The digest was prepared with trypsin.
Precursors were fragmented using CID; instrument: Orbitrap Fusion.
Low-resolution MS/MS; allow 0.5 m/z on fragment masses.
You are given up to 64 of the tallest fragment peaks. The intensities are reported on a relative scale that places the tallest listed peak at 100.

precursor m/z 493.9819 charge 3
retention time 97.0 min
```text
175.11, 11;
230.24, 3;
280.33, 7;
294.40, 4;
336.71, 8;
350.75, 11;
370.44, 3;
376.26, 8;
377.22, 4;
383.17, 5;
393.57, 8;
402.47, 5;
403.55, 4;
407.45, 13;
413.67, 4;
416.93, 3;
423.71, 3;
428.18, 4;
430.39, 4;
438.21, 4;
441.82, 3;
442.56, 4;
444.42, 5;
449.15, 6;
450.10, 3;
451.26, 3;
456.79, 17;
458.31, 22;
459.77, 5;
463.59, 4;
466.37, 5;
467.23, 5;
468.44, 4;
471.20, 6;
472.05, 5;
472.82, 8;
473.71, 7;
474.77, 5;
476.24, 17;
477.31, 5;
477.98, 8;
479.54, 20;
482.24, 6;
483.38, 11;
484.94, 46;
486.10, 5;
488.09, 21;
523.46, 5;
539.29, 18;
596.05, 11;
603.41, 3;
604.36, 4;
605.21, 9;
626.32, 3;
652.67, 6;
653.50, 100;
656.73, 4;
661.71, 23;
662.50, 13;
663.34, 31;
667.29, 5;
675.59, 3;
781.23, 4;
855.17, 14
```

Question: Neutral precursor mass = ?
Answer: 1478.924 Da, the result of (m/z minus 1.00728) times 3.

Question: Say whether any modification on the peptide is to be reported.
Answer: Yep: a TMT 6/10/11-plex tag on the N-terminus and a TMT 6/10/11-plex tag on K1.

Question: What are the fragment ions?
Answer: b7++ (653.50) | b4++ (458.31) | parent-H2O+++ (488.09) | b5++ (539.29) | b3++ (407.45) | b2++ (350.75) | y1 (175.11) | b6++ (596.05) | y5 (667.29)

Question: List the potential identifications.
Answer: (tmt)-K(tmt)LLTYLDR, confident, 99%

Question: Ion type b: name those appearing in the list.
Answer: b2, b3, b4, b5, b6 and b7.